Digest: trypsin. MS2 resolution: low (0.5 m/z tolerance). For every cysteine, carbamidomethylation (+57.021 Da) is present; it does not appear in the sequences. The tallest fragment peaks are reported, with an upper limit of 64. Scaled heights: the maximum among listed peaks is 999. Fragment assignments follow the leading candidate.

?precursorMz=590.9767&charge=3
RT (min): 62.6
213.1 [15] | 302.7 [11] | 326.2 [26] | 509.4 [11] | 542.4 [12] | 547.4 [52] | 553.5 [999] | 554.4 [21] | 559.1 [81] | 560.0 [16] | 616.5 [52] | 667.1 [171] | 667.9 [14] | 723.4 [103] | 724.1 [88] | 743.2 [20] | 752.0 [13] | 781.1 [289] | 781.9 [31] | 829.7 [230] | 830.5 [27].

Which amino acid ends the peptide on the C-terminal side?
R (arginine).

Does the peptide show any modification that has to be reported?
No, none.

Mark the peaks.
y9^2+: 559.1
y10^2+ +D: 616.5
y11^2+ +T: 667.1
y12^2+ +L: 723.4
y13^2+ +D: 781.1
y14^2+ +P: 829.7
y14^3+: 553.5
b3 +IPD: 326.2
y14-H2O^3+: 547.4

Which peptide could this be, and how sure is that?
{"IPDLTDVNAIDRWSR": "99%"}